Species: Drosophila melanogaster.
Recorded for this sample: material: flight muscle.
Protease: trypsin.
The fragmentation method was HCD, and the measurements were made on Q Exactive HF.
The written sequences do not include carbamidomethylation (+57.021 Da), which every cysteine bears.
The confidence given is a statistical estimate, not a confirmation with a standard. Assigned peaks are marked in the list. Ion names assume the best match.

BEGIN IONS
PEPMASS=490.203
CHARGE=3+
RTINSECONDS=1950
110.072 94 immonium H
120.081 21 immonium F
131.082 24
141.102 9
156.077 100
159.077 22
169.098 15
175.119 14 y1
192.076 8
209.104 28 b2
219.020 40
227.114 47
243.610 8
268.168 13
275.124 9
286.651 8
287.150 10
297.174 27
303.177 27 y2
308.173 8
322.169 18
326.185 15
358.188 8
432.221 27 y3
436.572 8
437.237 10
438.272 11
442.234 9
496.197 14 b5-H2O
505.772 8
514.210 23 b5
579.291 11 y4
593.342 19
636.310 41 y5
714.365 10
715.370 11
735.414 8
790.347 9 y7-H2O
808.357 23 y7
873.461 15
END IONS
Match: AHSSMM(ox)GDGFEQR, 0.95
Modifications: oxidation on M6; Formula: C58H89N19O22S2; Monoisotopic mass: 1467.5871 Da; Matched intensity: 40%; Cleavages seen: 8 of 12; Organism: Drosophila melanogaster; Order not shown by the fragments: A1-H2, S3-M5, G7-D8